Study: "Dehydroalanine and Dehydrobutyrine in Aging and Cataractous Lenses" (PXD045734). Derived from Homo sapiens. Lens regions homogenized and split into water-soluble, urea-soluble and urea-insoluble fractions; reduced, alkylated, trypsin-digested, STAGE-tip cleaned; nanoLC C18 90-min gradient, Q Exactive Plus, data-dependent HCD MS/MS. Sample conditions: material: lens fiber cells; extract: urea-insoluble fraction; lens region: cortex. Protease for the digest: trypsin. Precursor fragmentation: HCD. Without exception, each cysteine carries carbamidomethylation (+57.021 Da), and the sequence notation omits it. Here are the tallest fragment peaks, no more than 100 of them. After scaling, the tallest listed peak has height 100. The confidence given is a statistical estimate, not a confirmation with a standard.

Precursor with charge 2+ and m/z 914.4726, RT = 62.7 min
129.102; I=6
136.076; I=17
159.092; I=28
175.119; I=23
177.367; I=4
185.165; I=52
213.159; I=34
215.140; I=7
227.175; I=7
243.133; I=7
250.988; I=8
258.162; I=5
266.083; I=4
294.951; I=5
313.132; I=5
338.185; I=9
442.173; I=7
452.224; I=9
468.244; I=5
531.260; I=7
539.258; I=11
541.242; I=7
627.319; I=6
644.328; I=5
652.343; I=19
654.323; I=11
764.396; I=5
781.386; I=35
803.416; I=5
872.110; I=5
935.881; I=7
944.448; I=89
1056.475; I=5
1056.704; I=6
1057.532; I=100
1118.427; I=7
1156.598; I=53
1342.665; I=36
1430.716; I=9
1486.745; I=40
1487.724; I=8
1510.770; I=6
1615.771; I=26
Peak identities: 1057.532 y8; 944.448 y7; 1156.598 y9; 185.165 a2; 1486.745 y12; 1342.665 y10; 781.386 y6; 213.159 b2; 159.092 immonium W; 1615.771 y13; 175.119 y1; 652.343 y5; 136.076 immonium Y; 654.323 b6-H2O; 539.258 y4; 338.185 y2; 452.224 y3; 243.133 internal-LE; 215.140 internal-LE-CO; 468.244 b5-H2O
Possible peptides:
1) VLEGSWVLYELSNYR (confident, 99%)
Modified residues: none | Elemental formula: C85H126N20O25 | Cleavages seen: 12 of 14 | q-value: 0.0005 | Protein match: Gamma-crystallin D (CRYGD, P07320) | Location: 126-140 | Species: Homo sapiens | Neutral mass: 1826.931 Da | Specificity: one end was not made by the enzyme | Residues the ladder does not order: V1-L2, G4-S5